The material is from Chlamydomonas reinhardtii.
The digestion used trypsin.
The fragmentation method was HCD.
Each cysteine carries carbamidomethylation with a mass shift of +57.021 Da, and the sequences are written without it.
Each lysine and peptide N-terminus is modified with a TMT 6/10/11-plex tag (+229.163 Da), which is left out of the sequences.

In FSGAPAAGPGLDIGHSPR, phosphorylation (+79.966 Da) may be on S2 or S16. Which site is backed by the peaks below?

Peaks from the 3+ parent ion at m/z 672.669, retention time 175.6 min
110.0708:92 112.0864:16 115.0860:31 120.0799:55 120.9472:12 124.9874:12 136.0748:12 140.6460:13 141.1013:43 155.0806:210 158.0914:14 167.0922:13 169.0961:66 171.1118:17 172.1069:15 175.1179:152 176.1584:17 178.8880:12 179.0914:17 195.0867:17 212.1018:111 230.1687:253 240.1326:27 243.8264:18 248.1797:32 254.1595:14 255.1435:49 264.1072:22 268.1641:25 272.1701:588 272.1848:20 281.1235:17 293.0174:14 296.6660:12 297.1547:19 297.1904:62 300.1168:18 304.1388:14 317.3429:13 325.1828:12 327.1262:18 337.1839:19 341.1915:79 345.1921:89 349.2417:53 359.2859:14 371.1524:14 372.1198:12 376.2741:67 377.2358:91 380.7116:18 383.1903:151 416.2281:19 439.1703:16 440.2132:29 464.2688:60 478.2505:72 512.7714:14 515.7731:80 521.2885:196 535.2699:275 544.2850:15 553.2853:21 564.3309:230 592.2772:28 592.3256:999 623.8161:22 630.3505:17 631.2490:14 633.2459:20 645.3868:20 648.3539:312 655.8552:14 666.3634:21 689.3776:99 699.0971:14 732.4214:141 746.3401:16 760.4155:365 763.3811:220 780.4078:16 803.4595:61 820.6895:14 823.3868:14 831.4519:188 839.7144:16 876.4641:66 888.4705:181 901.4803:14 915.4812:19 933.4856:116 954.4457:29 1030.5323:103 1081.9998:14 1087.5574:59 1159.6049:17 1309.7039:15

Looking at b3 at 521.2885, b4 at 592.3256 and b6 at 760.4155, the match is with S16, not with S2. Site = S16; peptide = FSGAPAAGPGLDIGHS(ph)PR.

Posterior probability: 99%
Peak assignments:
| m/z | ion |
|---|---|
| 175.12 | y1 |
| 272.17 | y2 |
| 439.17 | y3 |
| 633.25 | y5 |
| 377.24 | b1 |
| 464.27 | b2 |
| 521.29 | b3 |
| 592.33 | b4 |
| 689.38 | b5 |
| 760.42 | b6 |
| 831.45 | b7 |
| 888.47 | b8 |
| 158.09 | y1-NH3 |
| 254.16 | y2-H2O |
| 255.14 | y2-NH3 |
| 341.19 | y3-H3PO4 |
| 478.25 | y4-H3PO4 |
| 535.27 | y5-H3PO4 |
| 648.35 | y6-H3PO4 |
| 763.38 | y7-H3PO4 |
| 876.46 | y8-H3PO4 |
| 933.49 | y9-H3PO4 |
| 1030.53 | y10-H3PO4 |
| 515.77 | y10-H3PO4 2+ |
| 1087.56 | y11-H3PO4 |
| 544.29 | y11-H3PO4 2+ |
| 780.41 | b15-H2O 2+ |
| 349.24 | a1 |
| 564.33 | a4 |
| 732.42 | a6 |
| 803.46 | a7 |
| 141.10 | internal-AP-CO |
| 155.08 | internal-GP |
| 167.09 | internal-GH-CO |
| 169.10 | internal-AP |
| 171.11 | internal-GL |
| 195.09 | internal-GH |
| 212.10 | internal-GPG |
| 240.13 | internal-APA |
| 268.16 | internal-PGL |
| 297.15 | internal-GAPA |
| 325.18 | internal-GPGL |
| 383.19 | internal-PGLD |
| 110.07 | immonium H |
| 112.09 | immonium R-NH3 |
| 120.08 | immonium F |
| 230.17 | intact tag |